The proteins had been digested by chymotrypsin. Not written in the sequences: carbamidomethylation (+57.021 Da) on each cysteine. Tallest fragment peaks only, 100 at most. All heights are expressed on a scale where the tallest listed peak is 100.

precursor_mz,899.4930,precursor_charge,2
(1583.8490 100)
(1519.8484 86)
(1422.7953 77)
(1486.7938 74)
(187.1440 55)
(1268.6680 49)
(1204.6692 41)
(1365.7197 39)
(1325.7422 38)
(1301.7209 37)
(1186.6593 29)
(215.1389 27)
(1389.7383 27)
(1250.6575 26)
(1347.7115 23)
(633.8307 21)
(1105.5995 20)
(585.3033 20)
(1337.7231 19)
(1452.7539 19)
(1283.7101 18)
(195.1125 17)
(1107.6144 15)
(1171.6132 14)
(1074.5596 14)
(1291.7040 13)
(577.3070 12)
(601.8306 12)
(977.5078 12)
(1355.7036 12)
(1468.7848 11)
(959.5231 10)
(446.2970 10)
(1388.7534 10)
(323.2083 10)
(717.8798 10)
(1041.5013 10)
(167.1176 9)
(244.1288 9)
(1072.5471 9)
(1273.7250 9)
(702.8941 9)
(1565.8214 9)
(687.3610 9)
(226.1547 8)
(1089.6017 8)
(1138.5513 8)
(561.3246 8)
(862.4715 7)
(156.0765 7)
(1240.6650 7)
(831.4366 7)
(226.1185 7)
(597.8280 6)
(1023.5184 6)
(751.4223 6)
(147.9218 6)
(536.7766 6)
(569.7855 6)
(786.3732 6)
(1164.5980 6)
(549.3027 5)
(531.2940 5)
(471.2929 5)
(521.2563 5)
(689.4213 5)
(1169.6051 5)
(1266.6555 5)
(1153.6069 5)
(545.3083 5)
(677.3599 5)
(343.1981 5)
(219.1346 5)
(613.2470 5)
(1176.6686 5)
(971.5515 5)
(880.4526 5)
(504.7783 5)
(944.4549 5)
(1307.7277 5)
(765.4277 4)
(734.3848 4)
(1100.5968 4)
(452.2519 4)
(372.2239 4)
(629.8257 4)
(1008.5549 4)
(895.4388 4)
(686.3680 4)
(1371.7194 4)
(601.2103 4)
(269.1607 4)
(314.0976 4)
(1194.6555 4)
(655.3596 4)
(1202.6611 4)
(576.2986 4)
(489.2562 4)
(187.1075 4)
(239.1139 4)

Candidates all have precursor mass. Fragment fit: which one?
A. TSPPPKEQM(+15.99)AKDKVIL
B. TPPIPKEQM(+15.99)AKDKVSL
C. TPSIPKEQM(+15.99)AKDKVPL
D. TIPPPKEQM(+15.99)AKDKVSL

TIPPPKEQM(+15.99)AKDKVSL, listed as D. Ion types: b and y; matched: 0 for A, 6 for B, 0 for C and 9 for D.

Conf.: 0.99
Explained peaks:
a2: 187.1440
b2: 215.1389
y2: 219.1346
internal-PPK: 323.2083
internal-DKV: 343.1981
internal-KDK: 372.2239
y4: 446.2970
internal-PPKE: 452.2519
internal-KDKV: 471.2929
internal-PPPKE: 549.3027
y5: 561.3246
internal-PPPKEQ: 677.3599
y12-H2O²⁺: 686.3680
y6: 689.4213
y9-CH4SO: 971.5515
y10-CH4SO: 1100.5968
y10: 1164.5980
y12-CH4SO: 1325.7422
y12-H2O: 1371.7194
y12: 1389.7383
y13-CH4SO: 1422.7953
y13-H2O: 1468.7848
y13: 1486.7938
y14-CH4SO: 1519.8484
y14: 1583.8490